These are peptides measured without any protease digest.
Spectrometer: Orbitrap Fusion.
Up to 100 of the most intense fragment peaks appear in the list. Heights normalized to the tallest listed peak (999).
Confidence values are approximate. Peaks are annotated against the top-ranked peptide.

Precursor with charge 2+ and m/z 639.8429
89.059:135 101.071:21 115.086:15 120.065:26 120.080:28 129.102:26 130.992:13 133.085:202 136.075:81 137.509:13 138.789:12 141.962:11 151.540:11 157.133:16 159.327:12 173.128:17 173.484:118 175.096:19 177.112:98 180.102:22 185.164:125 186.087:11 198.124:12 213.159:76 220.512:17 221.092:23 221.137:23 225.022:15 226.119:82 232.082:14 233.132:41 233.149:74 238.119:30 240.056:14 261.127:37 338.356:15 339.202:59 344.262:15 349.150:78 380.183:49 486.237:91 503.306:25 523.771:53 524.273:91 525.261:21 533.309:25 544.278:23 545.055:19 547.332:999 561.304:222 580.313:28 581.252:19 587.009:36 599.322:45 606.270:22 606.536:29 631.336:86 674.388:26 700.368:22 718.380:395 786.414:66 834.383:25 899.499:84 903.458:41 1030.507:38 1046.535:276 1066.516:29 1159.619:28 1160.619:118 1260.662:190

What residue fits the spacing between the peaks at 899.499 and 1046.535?
Gap of 147.036 observed, consistent with residue mass 147.035 for methionine (M) with oxidation.

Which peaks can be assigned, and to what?
Q immonium 101.071
y1 120.065
Y immonium 136.075
a2 185.164
b2 213.159
y2 233.149
PQL internal 339.202
YGQ internal 349.150
y3 380.183
PQLM(+15.99) internal 486.237
a5 533.309
b5-NH3 544.278
b5 561.304
PQLM(+15.99)L internal 599.322
y6-H2O 700.368
y6 718.380
b7 786.414
b8 899.499
y8 903.458
b9 1046.535
y9 1066.516
b10 1159.619

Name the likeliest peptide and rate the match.
IVYGQPQLM(+15.99)LT, 99%

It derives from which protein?
Clathrin heavy chain 1 (CLTC, Q00610), residues 1632 to 1642.

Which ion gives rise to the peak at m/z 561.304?
m/z 561.304 represents b5, namely the first 5 residues (IVYGQ), charge 1+.

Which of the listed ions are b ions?
b2, b5, b7, b8, b9 and b10.

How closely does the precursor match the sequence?
By calculation the m/z is 639.8418, which means an error of +1.8 ppm.